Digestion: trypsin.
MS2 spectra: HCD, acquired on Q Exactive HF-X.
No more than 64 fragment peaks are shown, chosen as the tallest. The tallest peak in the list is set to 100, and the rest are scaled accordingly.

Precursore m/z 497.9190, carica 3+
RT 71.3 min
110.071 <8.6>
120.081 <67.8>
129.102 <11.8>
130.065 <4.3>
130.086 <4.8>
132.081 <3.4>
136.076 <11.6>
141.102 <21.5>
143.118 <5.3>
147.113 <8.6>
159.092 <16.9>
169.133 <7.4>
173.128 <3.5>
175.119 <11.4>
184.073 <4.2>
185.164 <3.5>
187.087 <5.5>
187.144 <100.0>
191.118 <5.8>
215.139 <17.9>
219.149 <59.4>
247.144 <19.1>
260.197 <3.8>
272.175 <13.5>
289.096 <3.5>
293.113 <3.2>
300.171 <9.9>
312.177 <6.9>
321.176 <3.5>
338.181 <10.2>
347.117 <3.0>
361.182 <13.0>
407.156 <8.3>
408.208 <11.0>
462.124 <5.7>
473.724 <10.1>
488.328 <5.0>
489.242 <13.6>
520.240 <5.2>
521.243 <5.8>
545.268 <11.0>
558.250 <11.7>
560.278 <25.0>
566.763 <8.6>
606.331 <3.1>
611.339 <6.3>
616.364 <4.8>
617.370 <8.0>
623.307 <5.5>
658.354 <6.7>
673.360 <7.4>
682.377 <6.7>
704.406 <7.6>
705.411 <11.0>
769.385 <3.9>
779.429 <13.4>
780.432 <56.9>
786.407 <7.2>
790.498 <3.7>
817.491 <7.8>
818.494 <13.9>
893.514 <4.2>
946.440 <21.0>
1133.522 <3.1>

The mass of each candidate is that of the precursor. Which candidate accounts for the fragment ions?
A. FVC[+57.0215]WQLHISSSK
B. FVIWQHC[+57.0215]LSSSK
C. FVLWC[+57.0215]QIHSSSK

Which one? C, FVLWC[+57.0215]QIHSSSK.

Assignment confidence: near certain
Assignments: y1 = 147.113; y3 = 321.176; y4 = 408.208; y5 = 545.268; y6 = 658.354; y7 = 786.407; y8 = 946.440; y8²⁺ = 473.724; y9²⁺ = 566.763; y10²⁺ = 623.307; b2 = 247.144; y1-H2O = 129.102; y1-NH3 = 130.086; y7-NH3 = 769.385; y9-NH3²⁺ = 558.250; a2 = 219.149; int. IHS = 338.181; immonium H = 110.071; immonium F = 120.081; immonium W = 159.092